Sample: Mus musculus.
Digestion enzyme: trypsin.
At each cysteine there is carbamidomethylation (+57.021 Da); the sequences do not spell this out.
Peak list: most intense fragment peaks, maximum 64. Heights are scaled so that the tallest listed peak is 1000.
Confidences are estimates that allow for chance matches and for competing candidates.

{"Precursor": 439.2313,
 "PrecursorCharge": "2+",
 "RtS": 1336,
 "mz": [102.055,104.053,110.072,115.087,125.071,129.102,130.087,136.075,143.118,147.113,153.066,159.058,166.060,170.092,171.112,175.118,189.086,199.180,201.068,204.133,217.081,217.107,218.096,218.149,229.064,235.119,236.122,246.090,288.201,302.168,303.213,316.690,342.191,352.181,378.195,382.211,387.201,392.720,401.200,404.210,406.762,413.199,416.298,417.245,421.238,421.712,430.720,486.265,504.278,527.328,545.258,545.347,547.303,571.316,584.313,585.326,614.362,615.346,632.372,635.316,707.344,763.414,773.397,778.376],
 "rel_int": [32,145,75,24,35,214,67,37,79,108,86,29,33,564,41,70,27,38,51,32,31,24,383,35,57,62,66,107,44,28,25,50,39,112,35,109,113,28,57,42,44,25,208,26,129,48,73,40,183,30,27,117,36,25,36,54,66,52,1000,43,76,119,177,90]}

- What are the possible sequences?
  1) NMSEIRK - 99%

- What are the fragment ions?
  immonium E at 102.06, immonium M at 104.05, y1-H2O at 129.10, y1-NH3 at 130.09, y1 at 147.11, int. SE-CO at 189.09, int. SE at 217.08, a2 at 218.10, b2-NH3 at 229.06, b2 at 246.09, y2 at 303.21, y5^2 at 316.69, y6^2 at 382.21, y3 at 416.30, prec-NH3^2 at 430.72, int. SEIR at 486.27, y4-H2O at 527.33, y5-H2O at 614.36, y5-NH3 at 615.35, y5 at 632.37, y6 at 763.41

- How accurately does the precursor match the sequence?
  Error -0.8 ppm vs. calculated m/z 439.2316.

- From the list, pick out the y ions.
  y1, y2, y3, y5 and y6.